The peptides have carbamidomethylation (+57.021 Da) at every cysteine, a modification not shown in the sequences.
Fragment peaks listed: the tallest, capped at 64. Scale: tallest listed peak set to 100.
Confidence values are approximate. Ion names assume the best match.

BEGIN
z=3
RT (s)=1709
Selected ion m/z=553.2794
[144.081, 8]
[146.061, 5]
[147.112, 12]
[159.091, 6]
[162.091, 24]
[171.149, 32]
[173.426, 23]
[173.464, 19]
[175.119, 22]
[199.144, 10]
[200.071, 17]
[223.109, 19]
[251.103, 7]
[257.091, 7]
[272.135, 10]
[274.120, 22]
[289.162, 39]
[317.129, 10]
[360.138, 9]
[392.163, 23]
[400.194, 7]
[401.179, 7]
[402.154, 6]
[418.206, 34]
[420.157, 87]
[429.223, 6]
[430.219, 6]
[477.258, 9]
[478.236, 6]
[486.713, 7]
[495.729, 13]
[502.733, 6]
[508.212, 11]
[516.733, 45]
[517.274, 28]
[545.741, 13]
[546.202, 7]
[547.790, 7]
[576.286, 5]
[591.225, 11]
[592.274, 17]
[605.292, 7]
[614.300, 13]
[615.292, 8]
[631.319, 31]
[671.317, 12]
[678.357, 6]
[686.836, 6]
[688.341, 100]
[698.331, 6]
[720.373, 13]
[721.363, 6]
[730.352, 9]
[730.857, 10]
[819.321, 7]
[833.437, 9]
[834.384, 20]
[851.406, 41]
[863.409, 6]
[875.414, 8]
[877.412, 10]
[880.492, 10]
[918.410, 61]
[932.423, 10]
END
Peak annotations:
147.112	y1 +K
592.274	y5
720.373	y6 +K
833.437	y7 +I
547.790	y9++ +NF
605.292	y10++ +D
686.836	y11++ +Y
730.352	y12++ +S
199.144	b2 +VV
171.149	a2
159.091	W immonium
730.857	y12++ 13C
Candidate sequences: {"VVSYDNFIKN(+0.98)SGWK": 0.70}
Observed mass: 1656.816 Da

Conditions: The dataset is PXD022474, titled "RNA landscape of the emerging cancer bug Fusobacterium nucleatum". Sample organism: Fusobacterium nucleatum subsp. nucleatum ATCC 23726. Sample conditions: strain: ATCC 23726. Proteolysis was carried out with trypsin. Measured on Orbitrap Fusion (HCD).